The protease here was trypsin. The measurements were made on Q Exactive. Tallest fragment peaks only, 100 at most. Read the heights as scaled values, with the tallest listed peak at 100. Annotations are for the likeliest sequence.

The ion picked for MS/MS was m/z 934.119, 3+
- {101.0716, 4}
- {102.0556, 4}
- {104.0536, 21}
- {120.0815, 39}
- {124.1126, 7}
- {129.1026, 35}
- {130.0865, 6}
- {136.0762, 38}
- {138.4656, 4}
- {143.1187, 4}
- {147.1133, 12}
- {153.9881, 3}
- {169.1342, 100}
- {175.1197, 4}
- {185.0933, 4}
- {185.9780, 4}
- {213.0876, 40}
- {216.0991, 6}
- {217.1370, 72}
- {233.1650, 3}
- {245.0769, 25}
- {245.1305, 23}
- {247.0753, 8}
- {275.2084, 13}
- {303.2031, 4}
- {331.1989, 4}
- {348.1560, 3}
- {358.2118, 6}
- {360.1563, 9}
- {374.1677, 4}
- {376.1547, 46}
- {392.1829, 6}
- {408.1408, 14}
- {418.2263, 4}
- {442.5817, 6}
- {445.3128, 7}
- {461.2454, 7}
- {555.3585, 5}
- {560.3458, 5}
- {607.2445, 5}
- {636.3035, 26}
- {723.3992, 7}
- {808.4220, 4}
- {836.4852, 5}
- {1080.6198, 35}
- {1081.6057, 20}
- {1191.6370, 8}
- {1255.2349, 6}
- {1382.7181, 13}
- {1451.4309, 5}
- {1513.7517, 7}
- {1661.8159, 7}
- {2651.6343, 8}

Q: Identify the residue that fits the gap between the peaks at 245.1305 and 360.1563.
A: The spacing of 115.0258 matches aspartate (D), whose residue mass is 115.0269.

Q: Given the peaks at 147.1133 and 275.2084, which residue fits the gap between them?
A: Peak-to-peak difference 128.0951; matches lysine (K), residue mass 128.0950.

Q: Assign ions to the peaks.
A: 147.11 is y1 | 275.21 is y2 | 445.31 is y4 | 560.35 is y5 | 723.40 is y6 | 836.49 is y7 | 1080.62 is y9 | 1382.72 is y12 | 1513.75 is y13 | 245.13 is b2 | 360.16 is b3 | 129.10 is y1-H2O | 130.09 is y1-NH3 | 1191.64 is y10-NH3 | 217.14 is a2 | 185.09 is PD-CO internal | 213.09 is PD internal | 216.10 is SQ internal | 245.08 is DE internal | 247.08 is MD internal | 358.21 is PFL internal | 392.18 is DYL internal | 408.14 is DEY internal | 636.30 is PDYLF internal | 101.07 is imm(Q) | 102.06 is imm(E) | 104.05 is imm(M) | 120.08 is imm(F) | 136.08 is imm(Y)

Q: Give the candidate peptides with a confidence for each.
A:
* LMDEYPDYLFMSSQPFLYDAVKK 99%

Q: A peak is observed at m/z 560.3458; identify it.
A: Peak m/z 560.3458 -> y5: the last 5 residues (DAVKK), charge 1+.